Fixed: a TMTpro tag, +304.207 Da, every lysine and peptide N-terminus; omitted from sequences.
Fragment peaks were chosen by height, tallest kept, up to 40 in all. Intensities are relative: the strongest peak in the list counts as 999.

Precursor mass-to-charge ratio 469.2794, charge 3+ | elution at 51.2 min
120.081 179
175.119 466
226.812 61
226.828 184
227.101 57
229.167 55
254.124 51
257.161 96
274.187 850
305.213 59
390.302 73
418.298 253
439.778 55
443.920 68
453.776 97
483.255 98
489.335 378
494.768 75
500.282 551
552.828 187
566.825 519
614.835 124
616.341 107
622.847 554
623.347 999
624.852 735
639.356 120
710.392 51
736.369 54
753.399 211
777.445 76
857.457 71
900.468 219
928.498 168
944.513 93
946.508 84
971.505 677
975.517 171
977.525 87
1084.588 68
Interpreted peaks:
y(1) +R	175.12
y(2) +V	274.19
y(4) +PE	500.28
y(8)(2+)	494.77
b(1) +I	418.30
b(2) +A	489.34
b(5)(2+) +FNR	453.78
b(7)(2+) +PE	566.83
y(2)-NH3	257.16
y(4)-NH3	483.26
y(5)-NH3	639.36
y(6)-NH3	753.40
y(7)-NH3	900.47
y(8)-NH3	971.51
a(1)	390.30
int(PE)	227.10
imm(F)	120.08
intact tag	305.21
Peptide call: IAFNRPEVR
Confidence: very high
Modifications: only the fixed ones; Theoretical neutral mass: 1404.8162 Da; Bonds covered: 5 of 8; Protein match: 1,4-dihydroxy-2-naphthoyl-CoA synthase (menB, Q6MHP8); Position in protein: 35-43; Observed mass: 1404.816 Da

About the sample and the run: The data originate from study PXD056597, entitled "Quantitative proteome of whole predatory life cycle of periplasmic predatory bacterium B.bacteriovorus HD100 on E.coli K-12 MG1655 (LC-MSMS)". Organism of origin: Bdellovibrio bacteriovorus HD100. Experimental condition: strain: HD100 and K-12 MG1655; material: cell pellet; genotype: wild type; medium: Ca/HEPES buffer. The enzyme used for digestion was trypsin. The instrument used was Orbitrap Fusion Lumos.